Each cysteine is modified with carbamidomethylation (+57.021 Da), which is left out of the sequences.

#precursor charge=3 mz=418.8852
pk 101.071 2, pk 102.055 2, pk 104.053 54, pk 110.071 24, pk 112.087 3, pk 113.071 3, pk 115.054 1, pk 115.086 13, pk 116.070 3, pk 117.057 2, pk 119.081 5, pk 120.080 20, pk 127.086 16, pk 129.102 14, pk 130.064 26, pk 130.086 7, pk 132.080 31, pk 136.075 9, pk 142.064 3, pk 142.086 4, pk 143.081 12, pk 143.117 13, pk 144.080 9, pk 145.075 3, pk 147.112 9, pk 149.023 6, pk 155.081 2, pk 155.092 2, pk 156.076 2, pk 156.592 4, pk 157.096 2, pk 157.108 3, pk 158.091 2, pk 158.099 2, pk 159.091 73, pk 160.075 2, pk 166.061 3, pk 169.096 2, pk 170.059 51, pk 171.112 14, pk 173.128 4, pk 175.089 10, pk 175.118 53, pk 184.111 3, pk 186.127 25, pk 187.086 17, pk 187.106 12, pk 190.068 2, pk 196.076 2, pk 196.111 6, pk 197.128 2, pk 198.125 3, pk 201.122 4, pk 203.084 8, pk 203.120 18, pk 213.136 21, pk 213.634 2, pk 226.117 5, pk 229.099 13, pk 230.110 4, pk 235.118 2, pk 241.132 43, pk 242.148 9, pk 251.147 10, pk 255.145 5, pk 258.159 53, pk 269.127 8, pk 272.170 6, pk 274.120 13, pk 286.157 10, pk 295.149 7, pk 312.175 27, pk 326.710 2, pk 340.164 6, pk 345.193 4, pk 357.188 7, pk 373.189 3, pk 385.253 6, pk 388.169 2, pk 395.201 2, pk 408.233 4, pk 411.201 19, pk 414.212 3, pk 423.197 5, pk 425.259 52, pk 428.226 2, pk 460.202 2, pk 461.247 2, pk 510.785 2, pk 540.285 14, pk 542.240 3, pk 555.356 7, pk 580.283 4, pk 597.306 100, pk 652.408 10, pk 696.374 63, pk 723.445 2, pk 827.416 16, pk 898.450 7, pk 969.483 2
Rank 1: WVAAMVGDIHR (prob. 0.99)
Mods: none | Calculated mass: 1253.6339 Da | Error: -0.1 ppm | Cleavages seen: 9 of 10 | Order not fixed by the main ion series: W1-V2
Fragment matches: 175.12 (y1+), 312.18 (y2+), 156.59 (y2++), 425.26 (y3+), 213.14 (y3++), 540.29 (y4+), 597.31 (y5+), 696.37 (y6+), 827.42 (y7+), 414.21 (y7++), 898.45 (y8+), 969.48 (y9+), 286.16 (b2+), 357.19 (b3+), 428.23 (b4+), 157.11 (y1-H2O+), 158.09 (y1-NH3+), 295.15 (y2-NH3+), 408.23 (y3-NH3+), 580.28 (y5-NH3+), 258.16 (a2+), 115.09 (AA-CO internal), 129.10 (VG-CO internal), 143.08 (AA internal), 143.12 (VA-CO internal), 157.10 (VG internal), 171.11 (VA internal), 175.09 (AM-CO internal), 203.08 (AM internal), 242.15 (VAA internal), 251.15 (IH internal), 274.12 (AAM internal), 373.19 (VAAM internal), 423.20 (GDIH internal), 104.05 (Imm-M), 110.07 (Imm-H), 112.09 (Imm-R-NH3), 159.09 (Imm-W)

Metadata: Proteolytic enzyme: trypsin. The peptides were measured on Q Exactive. Peaks come from MaxQuant's processed lists, in which most multiply charged fragments are given as 1+.